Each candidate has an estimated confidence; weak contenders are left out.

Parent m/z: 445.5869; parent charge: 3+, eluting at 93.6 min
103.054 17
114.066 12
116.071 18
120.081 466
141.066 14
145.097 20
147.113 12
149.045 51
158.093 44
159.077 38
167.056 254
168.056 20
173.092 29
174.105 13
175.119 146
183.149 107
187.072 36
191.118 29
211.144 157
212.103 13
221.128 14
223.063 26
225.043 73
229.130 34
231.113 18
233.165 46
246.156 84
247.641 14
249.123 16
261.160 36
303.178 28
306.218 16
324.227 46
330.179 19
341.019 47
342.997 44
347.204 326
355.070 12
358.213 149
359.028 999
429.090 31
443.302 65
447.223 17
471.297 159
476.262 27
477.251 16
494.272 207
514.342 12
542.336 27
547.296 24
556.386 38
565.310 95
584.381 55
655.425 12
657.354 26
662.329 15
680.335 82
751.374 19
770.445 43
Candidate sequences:
1) LPIFIADAFTAR	secure
Mods: none | Formula: C64H99N15O16 | Source protein: Phenazine biosynthesis-like domain-containing protein (PBLD, P30039) | Protein positions: 3-14 | Protein's organism: Homo sapiens | Order not fixed by the main ion series: L1-P2
Assigned peaks:
* 175.119 = y1
* 246.156 = y2
* 347.204 = y3
* 174.105 = y3^2+
* 494.272 = y4
* 247.641 = y4^2+
* 565.310 = y5
* 680.335 = y6
* 751.374 = y7
* 211.144 = b2
* 324.227 = b3
* 471.297 = b4
* 584.381 = b5
* 770.445 = b7
* 158.093 = y1-NH3
* 229.130 = y2-NH3
* 330.179 = y3-NH3
* 476.262 = y4-H2O
* 547.296 = y5-H2O
* 662.329 = y6-H2O
* 306.218 = b3-H2O
* 183.149 = a2
* 443.302 = a4
* 556.386 = a5
* 145.097 = TA-CO internal
* 159.077 = AD-CO internal
* 173.092 = TA internal
* 187.072 = AD internal
* 221.128 = FT-CO internal
* 231.113 = FT-H2O internal
* 233.165 = IF-CO internal
* 249.123 = FT internal
* 261.160 = IF internal
* 358.213 = PIF internal
* 447.223 = FIAD internal
* 542.336 = PIFIA internal
* 120.081 = immonium F

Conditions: Taxonomy: Homo sapiens. The sample: material: liver tissue; method: LC-MS/MS, Q Exactive HF. Proteins were proteolysed with trypsin. Fragmentation method: HCD.